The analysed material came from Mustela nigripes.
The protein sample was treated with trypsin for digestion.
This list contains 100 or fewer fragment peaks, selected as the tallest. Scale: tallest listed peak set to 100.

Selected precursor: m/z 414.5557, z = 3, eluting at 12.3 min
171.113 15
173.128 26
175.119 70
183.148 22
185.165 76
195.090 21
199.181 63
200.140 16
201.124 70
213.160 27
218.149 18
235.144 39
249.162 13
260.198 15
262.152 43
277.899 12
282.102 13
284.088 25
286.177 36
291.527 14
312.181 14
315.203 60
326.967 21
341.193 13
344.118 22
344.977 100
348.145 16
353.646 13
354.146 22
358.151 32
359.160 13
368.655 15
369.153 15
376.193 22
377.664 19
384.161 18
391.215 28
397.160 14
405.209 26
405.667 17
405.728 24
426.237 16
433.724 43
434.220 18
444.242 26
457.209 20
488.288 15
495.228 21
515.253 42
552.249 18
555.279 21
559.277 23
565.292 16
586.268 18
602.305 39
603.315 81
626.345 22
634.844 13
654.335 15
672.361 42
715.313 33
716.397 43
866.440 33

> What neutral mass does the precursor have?
Multiplying (m/z − 1.00728) by 3 gives a neutral mass of 1240.645 Da.

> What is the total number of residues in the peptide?
The peptide is 11 residues long.

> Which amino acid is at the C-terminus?
Lysine, K.

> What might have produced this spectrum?
IVYGHLDEPAK (prob. 0.99)

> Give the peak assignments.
{"a2": 185.165, "y2-H2O": 200.140, "y2-NH3": 201.124, "b2": 213.160, "y2": 218.149, "y3": 315.203, "int. YGH": 358.151, "y7++": 405.209, "y4-H2O": 426.237, "y8++": 433.724, "y4": 444.242, "y9++": 515.253, "y5": 559.277, "y6-H2O": 654.335, "y6": 672.361, "y8": 866.440}